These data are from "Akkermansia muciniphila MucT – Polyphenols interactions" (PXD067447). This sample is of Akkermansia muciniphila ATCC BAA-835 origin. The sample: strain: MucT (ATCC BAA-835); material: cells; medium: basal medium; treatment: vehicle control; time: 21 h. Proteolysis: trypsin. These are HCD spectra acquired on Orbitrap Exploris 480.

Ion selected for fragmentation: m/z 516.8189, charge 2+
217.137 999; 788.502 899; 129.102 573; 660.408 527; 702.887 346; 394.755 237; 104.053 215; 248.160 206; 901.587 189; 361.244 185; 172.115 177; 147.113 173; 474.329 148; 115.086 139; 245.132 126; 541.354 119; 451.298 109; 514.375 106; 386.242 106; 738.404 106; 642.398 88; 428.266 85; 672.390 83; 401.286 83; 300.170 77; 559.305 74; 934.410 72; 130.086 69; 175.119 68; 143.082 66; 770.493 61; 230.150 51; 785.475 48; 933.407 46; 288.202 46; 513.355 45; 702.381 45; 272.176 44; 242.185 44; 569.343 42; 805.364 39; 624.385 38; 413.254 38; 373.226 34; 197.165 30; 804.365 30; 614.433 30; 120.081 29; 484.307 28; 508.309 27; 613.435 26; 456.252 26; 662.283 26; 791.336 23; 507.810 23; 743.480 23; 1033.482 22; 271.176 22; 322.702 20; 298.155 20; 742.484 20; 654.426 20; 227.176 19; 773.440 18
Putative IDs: {"MIKWILTK": "almost certain"}
Modifications: none
Theoretical neutral mass: 1031.6202 Da
Mass error: +3.0 ppm
Bonds covered: 7 of 7
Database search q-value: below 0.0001
From protein: Protein translocase subunit SecA (secA, B2UPV6)
Organism: Akkermansia muciniphila
Neutral mass: 1031.623 Da
Explained peaks: imm(M) 104.053; y1-H2O 129.102; y1-NH3 130.086; y1 147.113; a2 217.137; internal IL 227.176; y2-H2O 230.150; internal IK 242.185; b2 245.132; y2 248.160; internal WI-CO 272.176; internal WI 300.170; y3 361.244; b3 373.226; y6-NH3²⁺ 386.242; y6²⁺ 394.755; internal WIL 413.254; internal IKW 428.266; y7²⁺ 451.298; y4 474.329; precursor-H2O²⁺ 507.810; precursor-H2O²⁺ 13C 508.309; b4 559.305; y5-H2O 642.398; y5 660.408; b5 672.390; y6-H2O 770.493; b6 785.475; y6 788.502; y7 901.587
Probably mixed in: AAGFREGDEVILLR (3+), giving b2 143.082; y1 175.119; y2 288.202; y3 401.286; y5 613.435; y6 742.484; b8 804.365; b9 933.407